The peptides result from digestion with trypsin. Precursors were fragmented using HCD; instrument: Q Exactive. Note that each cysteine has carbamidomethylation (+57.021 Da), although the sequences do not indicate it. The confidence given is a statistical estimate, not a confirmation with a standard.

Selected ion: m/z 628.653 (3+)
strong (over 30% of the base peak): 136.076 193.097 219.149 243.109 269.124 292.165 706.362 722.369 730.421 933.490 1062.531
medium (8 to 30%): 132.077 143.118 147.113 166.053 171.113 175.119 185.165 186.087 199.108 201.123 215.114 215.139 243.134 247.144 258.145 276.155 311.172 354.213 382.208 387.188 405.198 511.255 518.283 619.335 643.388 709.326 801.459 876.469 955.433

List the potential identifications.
{"GGQPTPGNIEGGISTIEEK": "firm"}

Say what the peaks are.
mz,ion
147.113,y1
276.155,y2
405.198,y3
518.283,y4
619.335,y5
706.362,y6
876.469,y8
933.490,y9
1062.531,y10
722.369,y14++
243.109,b3
709.326,b8
258.145,y2-H2O
387.188,y3-H2O
215.114,a3
143.118,internal GI-CO
171.113,internal GI
186.087,internal GQ
199.108,internal PT
201.123,internal IS
215.139,internal TI
243.134,internal IE
269.124,internal PGN
382.208,internal PGNI
511.255,internal PGNIE

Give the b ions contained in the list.
b3 and b8.